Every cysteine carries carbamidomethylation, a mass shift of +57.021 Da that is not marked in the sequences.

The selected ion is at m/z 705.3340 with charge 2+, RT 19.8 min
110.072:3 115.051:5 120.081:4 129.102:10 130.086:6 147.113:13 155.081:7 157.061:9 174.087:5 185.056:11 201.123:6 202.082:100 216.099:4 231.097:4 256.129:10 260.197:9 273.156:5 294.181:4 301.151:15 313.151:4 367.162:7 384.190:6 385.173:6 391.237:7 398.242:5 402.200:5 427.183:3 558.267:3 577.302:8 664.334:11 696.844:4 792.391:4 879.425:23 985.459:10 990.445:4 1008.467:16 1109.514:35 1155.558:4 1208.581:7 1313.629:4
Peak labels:
m/z 147.113: y1
m/z 260.197: y2
m/z 391.237: y3
m/z 577.302: y5
m/z 664.334: y6
m/z 792.391: y7
m/z 879.425: y8
m/z 1008.467: y9
m/z 1109.514: y10
m/z 1208.581: y11
m/z 202.082: b2
m/z 301.151: b3
m/z 402.200: b4
m/z 129.102: y1-H2O
m/z 130.086: y1-NH3
m/z 185.056: b2-NH3
m/z 384.190: b4-H2O
m/z 385.173: b4-NH3
m/z 174.087: a2
m/z 273.156: a3
m/z 201.123: internal VT
m/z 216.099: internal SQ
m/z 231.097: internal TE
Rank 1: SNVTESQSGEMLK
Conf.: 0.99
PTMs: none; Elemental formula: C56H96N16O24S; Theoretical neutral mass: 1408.6504 Da; Mass error: +2.2 ppm; Intensity explained: 78%; Bond coverage: 10 of 12; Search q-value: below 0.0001; Observed mass: 1408.653 Da; Order not shown by the fragments: S1-N2, G9-E10

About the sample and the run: The digest was prepared with trypsin. Fragmentation was done with HCD.